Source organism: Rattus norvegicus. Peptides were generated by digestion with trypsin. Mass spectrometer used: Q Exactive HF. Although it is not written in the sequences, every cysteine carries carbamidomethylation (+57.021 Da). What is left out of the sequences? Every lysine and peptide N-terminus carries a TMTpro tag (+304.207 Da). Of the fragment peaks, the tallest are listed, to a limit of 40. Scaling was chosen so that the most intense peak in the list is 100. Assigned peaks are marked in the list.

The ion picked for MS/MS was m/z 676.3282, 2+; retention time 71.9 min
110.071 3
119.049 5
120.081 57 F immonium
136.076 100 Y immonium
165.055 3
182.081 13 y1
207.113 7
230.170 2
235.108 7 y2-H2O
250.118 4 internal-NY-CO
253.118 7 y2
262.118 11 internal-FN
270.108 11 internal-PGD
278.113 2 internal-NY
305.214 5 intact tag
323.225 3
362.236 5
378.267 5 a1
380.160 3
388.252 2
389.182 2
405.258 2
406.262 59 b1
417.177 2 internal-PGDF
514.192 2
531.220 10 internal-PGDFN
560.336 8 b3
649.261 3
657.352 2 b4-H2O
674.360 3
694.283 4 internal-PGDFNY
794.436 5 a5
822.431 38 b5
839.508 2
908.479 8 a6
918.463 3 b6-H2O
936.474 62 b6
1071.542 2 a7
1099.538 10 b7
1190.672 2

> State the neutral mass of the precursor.
1350.642 Da, which is the difference m/z − 1.00728 multiplied by 2.

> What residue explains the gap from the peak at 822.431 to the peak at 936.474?
Subtraction gives 114.043, which matches the residue mass of asparagine (N) (114.043).

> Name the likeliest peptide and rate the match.
TPGDFNYAY
Probability correct: 99%

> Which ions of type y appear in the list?
y1 and y2.